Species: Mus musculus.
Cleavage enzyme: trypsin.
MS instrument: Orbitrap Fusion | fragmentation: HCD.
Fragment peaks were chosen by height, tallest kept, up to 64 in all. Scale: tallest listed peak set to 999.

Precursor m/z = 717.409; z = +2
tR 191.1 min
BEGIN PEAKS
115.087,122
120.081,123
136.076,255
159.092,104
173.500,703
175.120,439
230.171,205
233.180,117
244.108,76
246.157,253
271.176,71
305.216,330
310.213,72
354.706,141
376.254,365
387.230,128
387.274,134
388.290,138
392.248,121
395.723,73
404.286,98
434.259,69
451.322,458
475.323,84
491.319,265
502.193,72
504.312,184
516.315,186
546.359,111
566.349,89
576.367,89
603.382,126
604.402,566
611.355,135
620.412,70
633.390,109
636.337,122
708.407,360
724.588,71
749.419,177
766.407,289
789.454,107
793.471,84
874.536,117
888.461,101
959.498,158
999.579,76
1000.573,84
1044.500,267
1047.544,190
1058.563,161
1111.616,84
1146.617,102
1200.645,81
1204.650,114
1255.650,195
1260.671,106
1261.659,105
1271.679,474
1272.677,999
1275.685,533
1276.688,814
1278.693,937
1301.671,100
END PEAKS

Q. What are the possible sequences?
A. [+304.2071]-AVAGWEEVLR (99%)

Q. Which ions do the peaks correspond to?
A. {"imm(W)": 159.092, "y(1)+": 175.120, "y(2)-NH3+": 271.176, "whole tag": 305.216, "b(1)+": 376.254, "y(3)+": 387.274, "b(2)+": 475.323, "internal-GWEE": 502.193, "y(4)+": 516.315, "b(3)+": 546.359, "b(4)+": 603.382, "p-H2O++": 708.407, "b(5)+": 789.454, "y(7)+": 888.461, "y(8)+": 959.498, "b(7)+": 1047.544, "y(9)+": 1058.563, "b(8)+": 1146.617}

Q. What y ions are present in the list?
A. y1, y3, y4, y7, y8 and y9.

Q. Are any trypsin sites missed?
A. No site was missed.